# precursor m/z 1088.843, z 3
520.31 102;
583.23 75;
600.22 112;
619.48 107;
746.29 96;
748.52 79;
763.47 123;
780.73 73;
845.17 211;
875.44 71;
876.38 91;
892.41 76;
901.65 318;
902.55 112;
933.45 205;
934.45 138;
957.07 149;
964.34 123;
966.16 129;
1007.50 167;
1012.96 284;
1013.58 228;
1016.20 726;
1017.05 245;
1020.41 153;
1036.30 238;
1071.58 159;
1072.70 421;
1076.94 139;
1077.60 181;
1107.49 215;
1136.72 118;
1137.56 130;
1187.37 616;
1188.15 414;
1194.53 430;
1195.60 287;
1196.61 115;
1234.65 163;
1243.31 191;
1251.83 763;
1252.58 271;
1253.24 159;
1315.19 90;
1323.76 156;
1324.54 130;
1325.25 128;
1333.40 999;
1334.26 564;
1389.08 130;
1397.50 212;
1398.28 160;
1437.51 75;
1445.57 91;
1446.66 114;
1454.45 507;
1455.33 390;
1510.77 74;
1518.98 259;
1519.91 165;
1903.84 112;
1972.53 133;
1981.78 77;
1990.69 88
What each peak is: {"y24^2": 1333.40, "y23^2": 1251.83, "y19^2": 1016.20, "y22^2": 1187.37, "y26^2": 1454.45, "y12": 1194.53, "y20^2": 1072.70, "y17^2": 901.65, "y12 M+1": 1195.60, "y27^3": 1012.96, "y27^2": 1518.98, "b17^2": 1036.30, "y11": 1107.49, "y25^2": 1397.50, "y16^2": 845.17, "y9": 933.45, "b10": 1234.65, "b23^2": 1323.76, "y10": 1020.41, "y9 M+1": 934.45, "b6": 763.47, "y21^2": 1136.72, "b12-NH3": 1446.66, "b5": 600.22, "y6": 619.48, "y5": 520.31, "b6-NH3": 746.29, "y8": 876.38, "y7": 748.52, "b7": 892.41, "b5-NH3": 583.23, "b25^2": 1437.51, "y15^2": 780.73, "b7-NH3": 875.44}
Rank 1: DIENQYETQITQIEHEVSSSGQEVQSSAK
Confidence: near certain
Modifications: none
Formula: C135H214N38O56
Cleavages seen: 21 of 28
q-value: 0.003
Protein: Keratin, type I cytoskeletal 9 (KRT9, P35527)
Observed mass: 3263.507 Da
Residues the ladder does not order: D1-I2, T11-Q12, H15-V17, S26-K29

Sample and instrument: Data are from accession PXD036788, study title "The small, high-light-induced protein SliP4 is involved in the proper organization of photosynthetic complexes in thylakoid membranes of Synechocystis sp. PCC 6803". Species sampled: Synechocystis sp. PCC 6803. The protein sample was treated with trypsin for digestion. The mass spectrometer was LTQ Orbitrap Velos. Fragments were measured at unit resolution, so match them within 0.5 m/z.